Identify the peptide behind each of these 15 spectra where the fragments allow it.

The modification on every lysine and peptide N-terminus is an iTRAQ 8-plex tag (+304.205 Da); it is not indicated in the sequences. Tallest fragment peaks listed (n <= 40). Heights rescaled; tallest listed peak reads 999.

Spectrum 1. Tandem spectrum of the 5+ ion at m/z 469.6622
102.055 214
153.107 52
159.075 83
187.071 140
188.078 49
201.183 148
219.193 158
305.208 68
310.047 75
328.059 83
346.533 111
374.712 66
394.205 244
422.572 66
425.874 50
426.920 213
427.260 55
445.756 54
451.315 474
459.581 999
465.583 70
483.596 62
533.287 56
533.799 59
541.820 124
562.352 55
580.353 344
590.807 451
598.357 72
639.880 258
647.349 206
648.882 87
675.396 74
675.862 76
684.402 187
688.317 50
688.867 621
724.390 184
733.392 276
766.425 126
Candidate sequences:
1. RRPS(+79.97)AIDLTALGEEK (0.99)
Explained intensity: 61%
Backbone bonds with an ion: 8 of 14
Neutral mass: 2343.275 Da
Assigned peaks:
imm(E)	102.055
int(GE-CO)	159.075
int(GE)	187.071
tag ion	305.208
y4-H2O^2+	374.712
b7^3+	394.205
y1	451.315
b9^3+	465.583
b6^2+	533.287
b7-H3PO4^2+	541.820
y2-H2O	562.352
y2	580.353
b7^2+	590.807
b8-H3PO4^2+	598.357
b8^2+	647.349
b9-H3PO4^2+	648.882
b10-H3PO4^2+	684.402
b9-H2O^2+	688.867
b10-H2O^2+	724.390
b10^2+	733.392
y4	766.425

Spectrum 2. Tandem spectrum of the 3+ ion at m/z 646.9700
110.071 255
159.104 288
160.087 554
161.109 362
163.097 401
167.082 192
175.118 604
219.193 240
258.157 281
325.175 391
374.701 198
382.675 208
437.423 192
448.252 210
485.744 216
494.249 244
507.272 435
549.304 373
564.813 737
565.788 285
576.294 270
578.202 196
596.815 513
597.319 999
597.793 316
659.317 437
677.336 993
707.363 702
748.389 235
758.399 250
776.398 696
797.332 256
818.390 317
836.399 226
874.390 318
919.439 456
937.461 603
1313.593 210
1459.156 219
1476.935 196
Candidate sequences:
1. SDS(+79.97)TVQTEGTTATTR (0.80)
2. SDST(+79.97)VQTEGTTATTR (0.20)
Neutral mass: 1937.888 Da
Assigned peaks (first sequence):
y1	175.118
y2-H2O	258.157
y4	448.252
b2	507.272
y5	549.304
b3-H3PO4	576.294
b4-H3PO4	677.336
y7	707.363
b5-H3PO4	776.398
y8-H2O	818.390
y8	836.399
b5	874.390
y9-H2O	919.439
y9	937.461

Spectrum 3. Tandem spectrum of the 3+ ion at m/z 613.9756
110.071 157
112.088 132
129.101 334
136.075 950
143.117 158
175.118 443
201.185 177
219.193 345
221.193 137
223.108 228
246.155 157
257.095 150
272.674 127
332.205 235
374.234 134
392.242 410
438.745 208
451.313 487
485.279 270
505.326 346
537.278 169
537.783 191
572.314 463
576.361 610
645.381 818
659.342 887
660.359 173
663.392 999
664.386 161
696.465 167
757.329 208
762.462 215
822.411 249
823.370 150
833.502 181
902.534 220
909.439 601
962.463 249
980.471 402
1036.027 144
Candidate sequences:
1. SLASVASYSSAS(+79.97)VAR (0.95)
2. SLASVASYSS(+79.97)ASVAR (0.05)
Explained intensity: 62%
Backbone bonds with an ion: 8 of 14
Neutral mass: 1838.905 Da
Assigned peaks (first sequence):
imm(Y)	136.075
y1	175.118
y2	246.155
b1	392.242
y5-H3PO4	485.279
b2	505.326
y6-H3PO4	572.314
b3	576.361
b4-H2O	645.381
y7-H3PO4	659.342
b4	663.392
b5	762.462
y8-H3PO4	822.411
b6	833.502
y9-H3PO4	909.439
y10-H3PO4	980.471

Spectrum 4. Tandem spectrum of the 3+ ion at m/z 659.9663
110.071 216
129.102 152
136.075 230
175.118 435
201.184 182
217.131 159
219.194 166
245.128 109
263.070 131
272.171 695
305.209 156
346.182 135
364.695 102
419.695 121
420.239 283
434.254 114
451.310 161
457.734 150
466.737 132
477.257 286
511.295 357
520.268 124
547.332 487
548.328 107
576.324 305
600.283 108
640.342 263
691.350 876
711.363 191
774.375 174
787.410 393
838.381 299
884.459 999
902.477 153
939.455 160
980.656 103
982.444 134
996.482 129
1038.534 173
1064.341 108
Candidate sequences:
1. DGVDM(+15.99)ASPFEGLS(+79.97)PR (0.99)
Explained intensity: 61%
Backbone bonds with an ion: 8 of 14
Neutral mass: 1976.877 Da
Assigned peaks:
y1	175.118
int(PF-CO)	217.131
int(PF)	245.128
int(DM(+15.99))	263.070
y2	272.171
tag ion	305.209
b1	420.239
b2	477.257
y5-H3PO4	511.295
a3	548.328
b3	576.324
y6-H3PO4	640.342
b4	691.350
y7-H3PO4	787.410
b5	838.381
y8-H3PO4	884.459
y8	982.444

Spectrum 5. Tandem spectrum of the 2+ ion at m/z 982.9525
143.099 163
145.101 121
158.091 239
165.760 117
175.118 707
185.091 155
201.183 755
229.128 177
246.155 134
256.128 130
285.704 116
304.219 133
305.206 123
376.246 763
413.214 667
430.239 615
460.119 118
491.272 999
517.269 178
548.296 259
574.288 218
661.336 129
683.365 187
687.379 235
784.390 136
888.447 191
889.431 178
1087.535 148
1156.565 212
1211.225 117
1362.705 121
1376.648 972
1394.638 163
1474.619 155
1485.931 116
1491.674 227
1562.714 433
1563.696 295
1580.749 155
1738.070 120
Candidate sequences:
1. ADGYS(+79.97)QASNLGSPSAR (0.99)
Explained intensity: 67%
Backbone bonds with an ion: 11 of 15
Neutral mass: 1963.890 Da
Assigned peaks:
y1-NH3	158.091
y1	175.118
int(SP)	185.091
y2-NH3	229.128
y2	246.155
int(PSA)	256.128
b1	376.246
y4-NH3	413.214
y4	430.239
b2	491.272
y5	517.269
b3	548.296
y6	574.288
y7	687.379
y8-NH3	784.390
y9	888.447
y11	1087.535
y12-H3PO4	1156.565
y14-H3PO4	1376.648
y14	1474.619
y15-H3PO4	1491.674

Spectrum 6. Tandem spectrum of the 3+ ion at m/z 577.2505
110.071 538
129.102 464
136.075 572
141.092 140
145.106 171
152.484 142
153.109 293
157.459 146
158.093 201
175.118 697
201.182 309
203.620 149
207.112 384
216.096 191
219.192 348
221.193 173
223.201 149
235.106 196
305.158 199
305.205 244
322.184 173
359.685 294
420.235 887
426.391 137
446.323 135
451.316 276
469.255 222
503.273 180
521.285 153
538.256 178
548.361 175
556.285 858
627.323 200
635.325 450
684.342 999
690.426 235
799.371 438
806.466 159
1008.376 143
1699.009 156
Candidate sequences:
1. DTNT(+79.97)DDGASFFR (0.99)
Explained intensity: 53%
Backbone bonds with an ion: 10 of 11
Neutral mass: 1728.730 Da
Assigned peaks:
y1-NH3	158.093
y1	175.118
int(SF-CO)	207.112
int(TN)	216.096
int(SF)	235.106
y2-NH3	305.158
y2	322.184
b1	420.235
y3	469.255
b2-H2O	503.273
b2	521.285
y4	556.285
y5	627.323
b3	635.325
y6	684.342
y7	799.371

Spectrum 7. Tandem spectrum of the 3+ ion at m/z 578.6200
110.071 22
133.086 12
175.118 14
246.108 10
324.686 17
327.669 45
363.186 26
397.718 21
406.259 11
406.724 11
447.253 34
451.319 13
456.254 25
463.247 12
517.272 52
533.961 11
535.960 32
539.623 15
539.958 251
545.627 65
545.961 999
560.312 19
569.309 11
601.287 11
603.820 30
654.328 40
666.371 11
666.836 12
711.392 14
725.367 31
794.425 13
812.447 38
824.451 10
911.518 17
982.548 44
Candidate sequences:
1. TYAATVAHSVSS(+79.97)R (0.40)
2. TYAATVAHSVS(+79.97)SR (0.40)
3. TYAATVAHS(+79.97)VSSR (0.20)
Neutral mass: 1732.838 Da
Assigned peaks (first sequence):
imm(H)	110.071
y1	175.118
y6-H3PO4^2+	327.669
y7-H3PO4^2+	363.186
b1	406.259
y9-H3PO4^2+	463.247
y5-H3PO4	517.272
parent-H3PO4^3+	545.961
b8^2+	560.312
b9^2+	603.820
y6-H3PO4	654.328
b4	711.392
y7-H3PO4	725.367
b5-H2O	794.425
b5	812.447
y8-H3PO4	824.451
b6	911.518
b7	982.548

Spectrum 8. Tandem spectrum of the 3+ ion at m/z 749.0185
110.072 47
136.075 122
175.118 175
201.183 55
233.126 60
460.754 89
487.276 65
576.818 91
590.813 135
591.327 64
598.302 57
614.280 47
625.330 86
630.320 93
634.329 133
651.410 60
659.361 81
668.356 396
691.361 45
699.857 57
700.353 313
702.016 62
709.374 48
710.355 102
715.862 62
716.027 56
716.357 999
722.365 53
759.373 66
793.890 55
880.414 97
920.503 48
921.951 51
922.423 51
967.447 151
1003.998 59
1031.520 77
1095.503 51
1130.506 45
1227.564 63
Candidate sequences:
1. SRPSSTPYSYSS(+79.97)ALSDR (0.65)
2. SRPSSTPYSYSSALS(+79.97)DR (0.30)
Neutral mass: 2244.034 Da
Assigned peaks (first sequence):
imm(Y)	136.075
y1	175.118
b6^2+	460.754
b8^2+	590.813
y11-H3PO4^2+	614.280
b9-H2O^2+	625.330
y6-H3PO4	630.320
b9^2+	634.329
b10^2+	715.862
parent-H3PO4^3+	716.357
b11^2+	759.373
b12-H3PO4^2+	793.890
y8-H3PO4	880.414
b6	920.503
y9-H3PO4	967.447
y10-H3PO4	1130.506
y11-H3PO4	1227.564

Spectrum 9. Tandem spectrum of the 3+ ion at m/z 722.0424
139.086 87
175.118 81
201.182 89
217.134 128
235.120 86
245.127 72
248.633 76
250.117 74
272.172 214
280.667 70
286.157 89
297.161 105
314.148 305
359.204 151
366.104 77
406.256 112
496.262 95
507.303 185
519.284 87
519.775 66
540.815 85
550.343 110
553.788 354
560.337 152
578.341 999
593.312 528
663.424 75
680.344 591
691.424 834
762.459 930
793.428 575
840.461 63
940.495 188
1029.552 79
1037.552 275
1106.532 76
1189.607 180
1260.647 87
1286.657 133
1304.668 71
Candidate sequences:
1. TTAIAPTS(+79.97)PFLSPHSPR (0.95)
Explained intensity: 82%
Backbone bonds with an ion: 14 of 16
Neutral mass: 2163.105 Da
Assigned peaks:
y1	175.118
int(PF-CO)	217.134
int(PH)	235.120
int(PF)	245.127
y4^2+	248.633
y2	272.172
y5^2+	297.161
y3	359.204
int(PTS(+79.97))	366.104
b1	406.256
y4	496.262
b2	507.303
y9^2+	519.284
a3	550.343
y10-H3PO4^2+	553.788
b3-H2O	560.337
b3	578.341
y5	593.312
y6	680.344
b4	691.424
b5	762.459
y7	793.428
y8	940.495
y9	1037.552
y12-H3PO4	1304.668

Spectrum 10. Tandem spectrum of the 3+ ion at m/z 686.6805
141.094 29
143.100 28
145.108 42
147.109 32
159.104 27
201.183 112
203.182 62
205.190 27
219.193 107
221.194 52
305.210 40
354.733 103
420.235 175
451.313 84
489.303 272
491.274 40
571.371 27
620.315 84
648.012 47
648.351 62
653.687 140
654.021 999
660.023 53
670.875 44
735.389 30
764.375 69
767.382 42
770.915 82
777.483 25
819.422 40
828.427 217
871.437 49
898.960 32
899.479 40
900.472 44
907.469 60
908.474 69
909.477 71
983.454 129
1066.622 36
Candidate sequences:
1. DAEFTDSLS(+79.97)TRK (0.70)
2. DAEFTDS(+79.97)LSTRK (0.20)
3. DAEFTDSLST(+79.97)RK (0.10)
Neutral mass: 2057.020 Da
Assigned peaks (first sequence):
tag ion	305.210
y3^2+	354.733
b1	420.235
y1	451.313
y6-H3PO4^2+	489.303
b2	491.274
b3	620.315
parent-H3PO4^3+	654.021
y9-H3PO4^2+	670.875
y10-H3PO4^2+	735.389
b4	767.382
y11-H3PO4^2+	770.915
y4-H3PO4	777.483
b6	983.454

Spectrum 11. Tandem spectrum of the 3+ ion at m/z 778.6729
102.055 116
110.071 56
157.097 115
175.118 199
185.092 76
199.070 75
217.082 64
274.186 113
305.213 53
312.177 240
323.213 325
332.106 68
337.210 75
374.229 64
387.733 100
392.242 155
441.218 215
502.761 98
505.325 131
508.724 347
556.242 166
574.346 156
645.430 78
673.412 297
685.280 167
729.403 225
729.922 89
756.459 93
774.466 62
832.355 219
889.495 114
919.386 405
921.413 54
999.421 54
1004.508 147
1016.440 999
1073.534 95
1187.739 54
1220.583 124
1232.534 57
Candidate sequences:
1. SLS(+79.97)VTDDSEPSFEDEHR (0.95)
Explained intensity: 76%
Backbone bonds with an ion: 10 of 16
Neutral mass: 2332.997 Da
Assigned peaks:
imm(E)	102.055
imm(H)	110.071
int(PS-CO)	157.097
y1	175.118
int(PS)	185.092
int(TD-H2O)	199.070
int(TD)	217.082
tag ion	305.213
y2	312.177
int(TDD)	332.106
b1	392.242
y3	441.218
b2	505.325
y8^2+	508.724
y4	556.242
b3-H3PO4	574.346
b4-H3PO4	673.412
y5	685.280
b5-H3PO4	774.466
y6	832.355
b6-H3PO4	889.495
y7	919.386
y8-NH3	999.421
b7-H3PO4	1004.508
y8	1016.440
b9-H3PO4	1220.583

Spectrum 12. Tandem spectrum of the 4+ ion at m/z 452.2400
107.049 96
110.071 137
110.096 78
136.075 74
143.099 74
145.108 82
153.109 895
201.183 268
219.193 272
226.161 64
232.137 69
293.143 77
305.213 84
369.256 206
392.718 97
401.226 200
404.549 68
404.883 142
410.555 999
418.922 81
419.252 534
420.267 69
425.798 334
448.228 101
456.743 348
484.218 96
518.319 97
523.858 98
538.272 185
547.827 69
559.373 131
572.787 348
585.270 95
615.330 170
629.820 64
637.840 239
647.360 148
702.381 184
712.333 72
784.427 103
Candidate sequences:
1. NVEHQYS(+79.97)LK (0.90)
2. NVEHQY(+79.97)SLK (0.10)
Explained intensity: 30%
Backbone bonds with an ion: 7 of 8
Neutral mass: 1804.931 Da
Assigned peaks (first sequence):
imm(H)	110.071
imm(Y)	136.075
y1^2+	226.161
b4^2+	392.718
b1	419.252
b5-NH3^2+	448.228
b5^2+	456.743
b2	518.319
b6^2+	538.272
b7-H3PO4^2+	572.787
b3	647.360
b4	784.427

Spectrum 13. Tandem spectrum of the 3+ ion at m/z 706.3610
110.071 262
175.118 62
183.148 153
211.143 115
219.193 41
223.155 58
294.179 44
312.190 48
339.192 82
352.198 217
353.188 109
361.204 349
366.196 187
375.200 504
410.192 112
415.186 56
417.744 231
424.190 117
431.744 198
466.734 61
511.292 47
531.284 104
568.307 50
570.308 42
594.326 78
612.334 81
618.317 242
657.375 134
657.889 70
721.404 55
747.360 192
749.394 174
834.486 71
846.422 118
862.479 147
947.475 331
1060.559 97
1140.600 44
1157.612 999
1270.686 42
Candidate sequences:
1. S(+79.97)HTHIPLTVESPSATR (0.90)
2. SHT(+79.97)HIPLTVESPSATR (0.05)
Explained intensity: 72%
Backbone bonds with an ion: 9 of 15
Neutral mass: 2116.061 Da
Assigned peaks (first sequence):
imm(H)	110.071
y1	175.118
int(IP-CO)	183.148
int(IP)	211.143
int(PLT-H2O)	294.179
int(PLT)	312.190
int(THI)	352.198
b4-H3PO4^2+	375.200
b4-H2O^2+	415.186
b4^2+	424.190
b5-H3PO4^2+	431.744
b2-H3PO4	511.292
y5	531.284
y11-H2O^2+	570.308
b3-H3PO4	612.334
y6	618.317
y7	747.360
b4-H3PO4	749.394
y8	846.422
b5-H3PO4	862.479
y9	947.475
y10	1060.559
y11	1157.612
y12	1270.686

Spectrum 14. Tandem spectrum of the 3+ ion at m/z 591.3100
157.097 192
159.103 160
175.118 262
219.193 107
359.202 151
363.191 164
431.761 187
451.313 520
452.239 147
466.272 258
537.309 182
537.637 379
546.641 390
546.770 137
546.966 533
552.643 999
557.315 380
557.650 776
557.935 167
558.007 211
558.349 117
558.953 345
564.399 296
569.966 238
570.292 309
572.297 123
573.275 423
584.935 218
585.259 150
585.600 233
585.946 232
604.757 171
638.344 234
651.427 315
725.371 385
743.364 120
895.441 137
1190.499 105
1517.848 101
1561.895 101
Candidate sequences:
1. M(+15.99)SVSST(+79.97)QSLK (0.70)
2. M(+15.99)SVSS(+79.97)TQSLK (0.25)
Neutral mass: 1770.908 Da
Assigned peaks (first sequence):
y5-H3PO4^2+	431.761
y1	451.313
b1	452.239
y2	564.399
parent-CH4SO^3+	569.966
b3	638.344
y3	651.427
b4	725.371
b6-H3PO4	895.441
b8-H2O	1190.499

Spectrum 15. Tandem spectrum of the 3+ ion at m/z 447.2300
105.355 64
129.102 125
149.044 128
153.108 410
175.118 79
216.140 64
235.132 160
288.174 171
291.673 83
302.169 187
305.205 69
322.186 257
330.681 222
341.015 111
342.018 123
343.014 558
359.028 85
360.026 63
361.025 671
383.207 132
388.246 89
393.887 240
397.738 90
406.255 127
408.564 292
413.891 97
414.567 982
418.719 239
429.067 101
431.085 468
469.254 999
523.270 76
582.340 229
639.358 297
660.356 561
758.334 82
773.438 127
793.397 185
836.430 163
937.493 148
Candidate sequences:
1. TAS(+79.97)GGLFFR (0.98)
Explained intensity: 48%
Backbone bonds with an ion: 6 of 8
Neutral mass: 1338.668 Da
Assigned peaks:
y1	175.118
y3^2+	235.132
y4^2+	291.673
y2	322.186
y7-H3PO4^2+	383.207
b1	406.255
parent-H3PO4^3+	414.567
y8-H3PO4^2+	418.719
y3	469.254
y4	582.340
y5	639.358
b5-H3PO4	660.356
b5	758.334
b6-H3PO4	773.438
y8-H3PO4	836.430

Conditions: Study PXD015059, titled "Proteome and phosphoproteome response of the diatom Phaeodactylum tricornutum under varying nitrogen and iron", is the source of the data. The sample originates from Phaeodactylum tricornutum. The peptides result from digestion with trypsin. The mass spectrometer was LTQ Orbitrap Velos.